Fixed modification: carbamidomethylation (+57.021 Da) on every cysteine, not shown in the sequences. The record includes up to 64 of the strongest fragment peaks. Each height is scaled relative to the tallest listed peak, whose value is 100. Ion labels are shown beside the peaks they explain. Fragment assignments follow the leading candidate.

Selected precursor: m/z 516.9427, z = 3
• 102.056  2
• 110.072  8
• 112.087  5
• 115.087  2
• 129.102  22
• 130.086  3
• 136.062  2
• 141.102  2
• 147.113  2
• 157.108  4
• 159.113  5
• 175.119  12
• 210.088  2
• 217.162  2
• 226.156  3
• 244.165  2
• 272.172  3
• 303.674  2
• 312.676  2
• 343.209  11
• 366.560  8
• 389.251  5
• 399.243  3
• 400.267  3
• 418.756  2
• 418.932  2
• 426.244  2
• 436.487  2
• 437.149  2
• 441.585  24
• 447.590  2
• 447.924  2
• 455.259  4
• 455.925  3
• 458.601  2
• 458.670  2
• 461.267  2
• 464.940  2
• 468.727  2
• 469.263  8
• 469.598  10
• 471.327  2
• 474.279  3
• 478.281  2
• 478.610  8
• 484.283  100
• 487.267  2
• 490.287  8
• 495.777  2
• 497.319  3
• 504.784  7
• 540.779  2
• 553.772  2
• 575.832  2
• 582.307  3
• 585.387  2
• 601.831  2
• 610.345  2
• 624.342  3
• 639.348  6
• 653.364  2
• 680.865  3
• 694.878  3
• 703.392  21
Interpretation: not identified
Observed mass: 1547.806 Da

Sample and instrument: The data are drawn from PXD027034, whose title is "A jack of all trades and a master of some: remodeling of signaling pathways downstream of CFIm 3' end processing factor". Species sampled: Homo sapiens. Sample conditions: material: cultured cells (cell line). MS/MS acquired on Q Exactive HF.